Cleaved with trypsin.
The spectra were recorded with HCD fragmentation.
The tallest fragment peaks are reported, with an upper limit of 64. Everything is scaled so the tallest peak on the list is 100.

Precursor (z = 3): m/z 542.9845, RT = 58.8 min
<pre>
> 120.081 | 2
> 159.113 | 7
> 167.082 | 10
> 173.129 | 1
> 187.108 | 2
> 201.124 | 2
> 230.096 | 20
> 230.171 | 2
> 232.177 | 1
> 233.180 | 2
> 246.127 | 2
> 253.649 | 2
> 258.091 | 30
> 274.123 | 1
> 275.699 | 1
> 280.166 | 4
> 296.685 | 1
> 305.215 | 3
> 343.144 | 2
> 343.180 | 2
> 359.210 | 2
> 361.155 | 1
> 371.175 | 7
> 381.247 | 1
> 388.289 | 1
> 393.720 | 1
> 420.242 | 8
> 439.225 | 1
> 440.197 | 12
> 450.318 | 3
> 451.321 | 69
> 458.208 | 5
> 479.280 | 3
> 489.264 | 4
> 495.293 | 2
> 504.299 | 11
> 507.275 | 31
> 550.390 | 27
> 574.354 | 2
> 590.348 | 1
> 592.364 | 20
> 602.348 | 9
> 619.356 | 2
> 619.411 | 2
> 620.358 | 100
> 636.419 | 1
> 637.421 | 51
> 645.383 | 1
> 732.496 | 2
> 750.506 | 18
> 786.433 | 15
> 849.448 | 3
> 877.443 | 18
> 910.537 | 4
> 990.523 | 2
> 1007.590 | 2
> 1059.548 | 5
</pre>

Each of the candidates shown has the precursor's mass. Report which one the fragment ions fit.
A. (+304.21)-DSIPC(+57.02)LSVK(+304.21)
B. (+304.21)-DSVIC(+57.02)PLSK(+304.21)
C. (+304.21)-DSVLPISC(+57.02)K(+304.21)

A. Matched b and y fragment ions: 13 for A, 3 for B and 3 for C.

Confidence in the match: very high, 99%
Ion assignments: {"451.32": "y1", "550.39": "y2", "275.70": "y2++", "637.42": "y3", "750.51": "y4", "910.54": "y5", "1007.59": "y6", "504.30": "y6++", "420.24": "b1", "507.28": "b2", "620.36": "b3", "877.44": "b5", "990.52": "b6", "619.41": "y3-H2O", "732.50": "y4-H2O", "495.29": "y6-H2O++", "489.26": "b2-H2O", "602.35": "b3-H2O", "1059.55": "b7-H2O", "479.28": "a2", "592.36": "a3", "849.45": "a5", "159.11": "int SV-CO", "173.13": "int SI-CO", "187.11": "int SV", "201.12": "int SI", "230.10": "int PC(+57.02)-CO", "246.13": "int C(+57.02)L-CO", "258.09": "int PC(+57.02)", "274.12": "int C(+57.02)L", "343.14": "int C(+57.02)LS-H2O", "361.16": "int C(+57.02)LS", "371.18": "int IPC(+57.02)", "458.21": "int SIPC(+57.02)", "305.22": "intact tag"}